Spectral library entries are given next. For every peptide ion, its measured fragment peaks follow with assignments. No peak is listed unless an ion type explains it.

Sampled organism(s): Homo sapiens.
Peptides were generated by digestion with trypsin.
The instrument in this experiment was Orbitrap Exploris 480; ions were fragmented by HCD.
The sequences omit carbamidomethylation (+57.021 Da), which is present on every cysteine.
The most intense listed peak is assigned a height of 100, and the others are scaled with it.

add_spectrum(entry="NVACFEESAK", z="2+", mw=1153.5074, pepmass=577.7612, ions=[
    (129.1024,49,"y1-H2O"),
    (130.0864,14,"y1-NH3"),
    (147.1129,38,"y1"),
    (186.1240,100,"a2"),
    (214.1192,32,"b2"),
    (285.1574,7,"b3"),
    (305.1843,9,"y3"),
    (434.2235,6,"y4"),
    (710.3364,17,"y6"),
    (870.3681,23,"y7"),
    (941.4051,90,"y8")
])
Reliability: 99%

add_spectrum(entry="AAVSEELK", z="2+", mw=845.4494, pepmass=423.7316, ions=[
    (102.0553,21,"immonium E"),
    (115.0869,86,"a2"),
    (129.1025,100,"y1-H2O"),
    (130.0866,38,"y1-NH3"),
    (143.0816,57,"b2"),
    (147.1130,66,"y1"),
    (260.1971,26,"y2"),
    (346.1244,10,"int. SEE"),
    (389.2435,10,"y3"),
    (518.2838,15,"y4"),
    (605.3143,97,"y5"),
    (704.3837,79,"y6"),
    (775.4219,26,"y7")
])
Reliability: 99%

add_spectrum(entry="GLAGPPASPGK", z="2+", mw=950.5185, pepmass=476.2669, ions=[
    (129.1025,29,"y1-H2O"),
    (130.0866,14,"y1-NH3"),
    (143.1180,100,"a2"),
    (147.1133,11,"y1"),
    (171.1130,60,"b2"),
    (226.1193,6,"int. AGP"),
    (242.1504,13,"b3"),
    (271.1780,6,"a4"),
    (299.1715,7,"b4"),
    (301.1885,32,"y3"),
    (327.1854,53,"y7++"),
    (353.1815,7,"int. PPAS"),
    (388.2237,11,"y4"),
    (410.2008,5,"int. PASPG"),
    (459.2552,6,"y5"),
    (556.3104,41,"y6"),
    (653.3630,55,"y7"),
    (710.3835,44,"y8"),
    (781.4217,39,"y9")
])
Reliability: 99%